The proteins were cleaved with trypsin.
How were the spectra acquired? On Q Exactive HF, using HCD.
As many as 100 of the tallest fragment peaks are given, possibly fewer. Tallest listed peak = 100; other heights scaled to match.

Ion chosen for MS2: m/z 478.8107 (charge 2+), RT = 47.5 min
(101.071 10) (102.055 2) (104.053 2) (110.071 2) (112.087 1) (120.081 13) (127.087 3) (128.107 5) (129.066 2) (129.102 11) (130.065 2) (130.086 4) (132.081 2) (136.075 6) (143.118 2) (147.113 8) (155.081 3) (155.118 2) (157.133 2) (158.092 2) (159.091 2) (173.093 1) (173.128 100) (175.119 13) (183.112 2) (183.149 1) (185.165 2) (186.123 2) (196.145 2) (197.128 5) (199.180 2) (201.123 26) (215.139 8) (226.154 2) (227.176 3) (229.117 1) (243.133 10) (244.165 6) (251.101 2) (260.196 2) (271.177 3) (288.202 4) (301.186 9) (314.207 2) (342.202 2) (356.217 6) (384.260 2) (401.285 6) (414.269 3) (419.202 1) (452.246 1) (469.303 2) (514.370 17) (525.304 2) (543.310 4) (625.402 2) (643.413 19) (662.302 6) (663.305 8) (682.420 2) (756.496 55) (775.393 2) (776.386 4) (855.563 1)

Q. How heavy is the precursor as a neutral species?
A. It comes to 955.607 Da, via (m/z − 1.00728) × 2.

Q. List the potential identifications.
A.
* TVLELLIR - near certain, 99%

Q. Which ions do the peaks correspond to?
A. 173.128 = a2, 756.496 = y6, 201.123 = b2, 643.413 = y5, 514.370 = y4, 175.119 = y1, 243.133 = internal LE, 215.139 = internal LE-CO, 356.217 = internal LEL, 401.285 = y3, 288.202 = y2, 271.177 = y2-NH3, 227.176 = internal LL, 102.055 = immonium E, 469.303 = internal LELL, 384.260 = y3-NH3, 314.207 = b3, 183.112 = b2-H2O, 158.092 = y1-NH3, 199.180 = internal LL-CO, 625.402 = y5-H2O, 342.202 = internal VLE, 112.087 = immonium R-NH3, 855.563 = y7